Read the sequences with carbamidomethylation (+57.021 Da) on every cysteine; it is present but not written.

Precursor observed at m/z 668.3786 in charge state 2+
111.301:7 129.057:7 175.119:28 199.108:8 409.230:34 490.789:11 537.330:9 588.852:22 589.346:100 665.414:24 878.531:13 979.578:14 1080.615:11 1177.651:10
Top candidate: SAPTTGGVKKPHR - 0.99
Modified residues: none
Elemental formula: C57H98N20O17
Calculated mass: 1334.7419 Da
Source protein: Histone H3 (SHCRBa_015_H09_F_10, A0A059Q0K8)
Measured neutral mass: 1334.743 Da
Interpreted peaks:
ion	m/z
y1	175.119
PT internal	199.108
y3	409.230
y4	537.330
y11^2	589.346
y5	665.414
y8	878.531
y9	979.578
y10	1080.615

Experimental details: The digest was prepared with trypsin. The spectra were recorded on Q Exactive.